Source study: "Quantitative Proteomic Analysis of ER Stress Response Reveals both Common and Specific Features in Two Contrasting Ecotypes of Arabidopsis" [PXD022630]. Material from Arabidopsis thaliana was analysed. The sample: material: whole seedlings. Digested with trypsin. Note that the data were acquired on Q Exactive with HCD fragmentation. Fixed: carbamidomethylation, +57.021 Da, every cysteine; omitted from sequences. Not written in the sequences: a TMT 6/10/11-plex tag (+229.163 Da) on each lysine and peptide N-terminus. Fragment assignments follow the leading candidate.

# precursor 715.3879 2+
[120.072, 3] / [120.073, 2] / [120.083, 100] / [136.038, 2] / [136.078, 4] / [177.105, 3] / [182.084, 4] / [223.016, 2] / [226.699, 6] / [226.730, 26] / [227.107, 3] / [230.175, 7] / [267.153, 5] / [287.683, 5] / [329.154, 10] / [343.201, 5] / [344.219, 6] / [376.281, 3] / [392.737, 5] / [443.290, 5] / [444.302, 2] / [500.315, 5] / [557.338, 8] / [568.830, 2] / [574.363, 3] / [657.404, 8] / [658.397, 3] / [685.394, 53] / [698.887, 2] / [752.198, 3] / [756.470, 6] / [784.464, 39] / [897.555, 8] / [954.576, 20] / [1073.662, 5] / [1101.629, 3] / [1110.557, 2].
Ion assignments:
ion	m/z
y1	182.084
y2	329.154
b1	344.219
b2	443.290
b3	500.315
b4	557.338
b5	685.394
b6	784.464
b7	897.555
b8	954.576
b9	1101.629
a5	657.404
a6	756.470
a9	1073.662
imm F	120.083
imm Y	136.078
intact tag	230.175
a5 isotope	658.397
Ranking:
  NVGGQVLGFFY, strong, 90%
Modifications: only the fixed ones
Chemical formula: C66[13C]4H101N14[15N]O17
Calculated monoisotopic mass: 1428.7604 Da
Precursor error: +0.6 ppm
Bond coverage: 10 of 10
From protein: Small ribosomal subunit protein uS8my (RPS15AE, Q9M0E0)
Position in protein: 119-129
Organism: Arabidopsis thaliana